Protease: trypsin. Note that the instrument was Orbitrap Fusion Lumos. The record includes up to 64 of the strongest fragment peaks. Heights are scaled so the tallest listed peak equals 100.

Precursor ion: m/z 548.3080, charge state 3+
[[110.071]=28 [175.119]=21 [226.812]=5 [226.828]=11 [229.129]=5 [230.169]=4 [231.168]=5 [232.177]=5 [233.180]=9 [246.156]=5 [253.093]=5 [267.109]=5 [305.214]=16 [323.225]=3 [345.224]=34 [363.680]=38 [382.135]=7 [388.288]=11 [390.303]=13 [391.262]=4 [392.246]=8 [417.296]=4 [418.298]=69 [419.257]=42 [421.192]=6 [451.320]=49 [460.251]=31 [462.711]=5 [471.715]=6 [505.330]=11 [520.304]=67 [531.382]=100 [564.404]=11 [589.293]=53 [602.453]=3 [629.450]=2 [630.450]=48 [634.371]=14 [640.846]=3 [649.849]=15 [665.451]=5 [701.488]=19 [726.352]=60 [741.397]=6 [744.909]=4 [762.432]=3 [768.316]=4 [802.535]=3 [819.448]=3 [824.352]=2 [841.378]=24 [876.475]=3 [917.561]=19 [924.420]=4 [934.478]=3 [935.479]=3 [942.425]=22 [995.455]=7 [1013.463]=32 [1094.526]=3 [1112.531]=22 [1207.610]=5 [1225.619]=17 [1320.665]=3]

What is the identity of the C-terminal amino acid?
Arginine [R].

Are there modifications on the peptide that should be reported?
Yes. To report: a TMTpro tag on the N-terminus.

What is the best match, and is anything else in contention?
[TMTpro]-IIVATDHEDVAR (prob. 0.99)

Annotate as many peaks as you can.
531.38  b2
418.30  b1
726.35  y6
589.29  y5
630.45  b3
363.68  y6²⁺
345.22  y3
1013.46  y9
460.25  y4
110.07  imm H
841.38  y7
1112.53  y10
942.43  y8
175.12  y1
917.56  b6
701.49  b4
1225.62  y11
305.21  tag ion
649.85  b9²⁺
390.30  a1
995.46  y9-H2O
382.14  int. DHE
471.72  y8²⁺
421.19  y7²⁺
462.71  y8-H2O²⁺
1207.61  y11-H2O
246.16  y2
229.13  y2-NH3
253.09  int. DH
267.11  int. HE
924.42  y8-H2O
1094.53  y10-H2O
802.54  b5
602.45  a3
640.85  b9-H2O²⁺
824.35  y7-NH3

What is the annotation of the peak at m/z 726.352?
The signal at m/z 726.352 corresponds to y6, namely the last 6 residues (HEDVAR), charge 1+.